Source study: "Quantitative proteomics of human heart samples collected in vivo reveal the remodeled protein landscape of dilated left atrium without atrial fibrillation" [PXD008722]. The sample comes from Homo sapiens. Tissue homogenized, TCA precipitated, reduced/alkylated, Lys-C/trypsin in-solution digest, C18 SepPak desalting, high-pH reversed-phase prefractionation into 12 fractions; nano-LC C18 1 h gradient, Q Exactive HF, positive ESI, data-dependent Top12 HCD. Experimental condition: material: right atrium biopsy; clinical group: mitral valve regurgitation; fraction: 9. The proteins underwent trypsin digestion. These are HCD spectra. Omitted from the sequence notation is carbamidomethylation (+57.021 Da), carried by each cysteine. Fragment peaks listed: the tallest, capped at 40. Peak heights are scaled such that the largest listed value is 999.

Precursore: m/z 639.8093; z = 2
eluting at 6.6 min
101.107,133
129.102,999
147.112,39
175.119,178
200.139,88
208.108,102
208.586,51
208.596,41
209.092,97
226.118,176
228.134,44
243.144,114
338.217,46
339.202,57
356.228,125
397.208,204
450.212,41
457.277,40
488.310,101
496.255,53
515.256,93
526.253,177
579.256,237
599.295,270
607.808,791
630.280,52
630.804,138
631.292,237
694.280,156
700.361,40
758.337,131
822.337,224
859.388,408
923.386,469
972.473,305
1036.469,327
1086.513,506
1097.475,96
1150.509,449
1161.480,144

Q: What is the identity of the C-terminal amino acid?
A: R = arginine.

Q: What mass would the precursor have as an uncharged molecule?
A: 1277.604 Da, the result of (m/z minus 1.00728) times 2.

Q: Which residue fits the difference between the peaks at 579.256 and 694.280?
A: Measured gap 115.024 versus residue mass 115.027: a match to aspartate (D).

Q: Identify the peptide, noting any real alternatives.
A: KNLTQDEM[+15.9949]QR, confident, 99%

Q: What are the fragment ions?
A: [(101.11, "a1+"), (175.12, "y1+"), (226.12, "b2-NH3+"), (243.14, "b2+"), (338.22, "b3-H2O+"), (339.20, "b3-NH3+"), (356.23, "b3+"), (450.21, "y3+"), (457.28, "b4+"), (515.26, "y4-CH4SO+"), (579.26, "y4+"), (607.81, "parent-CH4SO++"), (630.28, "y5-CH4SO+"), (630.80, "parent-H2O++"), (631.29, "parent-NH3++"), (694.28, "y5+"), (700.36, "b6+"), (758.34, "y6-CH4SO+"), (822.34, "y6+"), (859.39, "y7-CH4SO+"), (923.39, "y7+"), (972.47, "y8-CH4SO+"), (1036.47, "y8+"), (1086.51, "y9-CH4SO+"), (1150.51, "y9+")]

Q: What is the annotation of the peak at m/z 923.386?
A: m/z 923.386 = y7+; the last 7 residues (TQDEMQR), charge 1+.

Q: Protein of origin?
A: Eukaryotic translation initiation factor 3 subunit A (EIF3A, Q14152), residues 308 to 317.

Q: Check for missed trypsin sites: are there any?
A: Cleavage did not occur after K1; the total is 1.

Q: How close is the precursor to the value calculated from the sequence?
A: The error is +0.5 ppm, given a calculated m/z of 639.8090.